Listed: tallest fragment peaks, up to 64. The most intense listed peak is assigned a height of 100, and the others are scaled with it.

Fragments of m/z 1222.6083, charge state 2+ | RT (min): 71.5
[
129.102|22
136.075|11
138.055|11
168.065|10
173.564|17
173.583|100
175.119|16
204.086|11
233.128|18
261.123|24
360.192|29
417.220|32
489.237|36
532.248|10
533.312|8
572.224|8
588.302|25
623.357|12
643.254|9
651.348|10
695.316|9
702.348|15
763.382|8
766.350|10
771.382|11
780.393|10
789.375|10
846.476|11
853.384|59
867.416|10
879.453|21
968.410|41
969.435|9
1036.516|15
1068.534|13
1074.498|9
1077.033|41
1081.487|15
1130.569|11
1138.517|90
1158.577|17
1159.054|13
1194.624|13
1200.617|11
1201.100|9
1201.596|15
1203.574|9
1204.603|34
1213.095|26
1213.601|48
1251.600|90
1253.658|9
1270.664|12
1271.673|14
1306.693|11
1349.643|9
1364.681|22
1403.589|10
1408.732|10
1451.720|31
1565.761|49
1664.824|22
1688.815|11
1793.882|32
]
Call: KYPYVEVNSILGIDSAYDQNR
Confidence: secure
Mods: none; Elemental formula: C109H166N28O36; Monoisotopic mass: 2443.2020 Da; Error: +0.0 ppm; Share of listed intensity explained: 64%; Cleavages seen: 17 of 20; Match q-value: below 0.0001; Species: Mus musculus; Precursor neutral mass: 2443.202 Da; Stretches of unproven order: P3-V5, Q19-N20
Peak labels:
mz,ion
175.119,y1
417.220,y3
532.248,y4
695.316,y5
766.350,y6
853.384,y7
968.410,y8
1081.487,y9
1138.517,y10
1251.600,y11
1364.681,y12
1451.720,y13
1565.761,y14
1664.824,y15
1793.882,y16
1077.033,y19^2
1158.577,y20^2
651.348,b5
780.393,b6
879.453,b7
1306.693,b11
1068.534,y19-NH3^2
588.302,b10-H2O^2
623.357,a5
1213.601,precursor-H2O^2
233.128,int(YP-CO)
261.123,int(YP)
360.192,int(PYV)
489.237,int(PYVE)
702.348,int(PYVEVN)
136.075,immonium Y

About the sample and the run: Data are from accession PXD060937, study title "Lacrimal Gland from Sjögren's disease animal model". The analysed material came from Mus musculus. Sample details: material: lacrimal gland; strain: BALB/c; health: healthy control; time: 38 weeks of age; extract: urea lysate, S-Trap tryptic digest. Cleavage enzyme: trypsin. The mass spectrometer used was Orbitrap Fusion ETD, with HCD as the fragmentation method.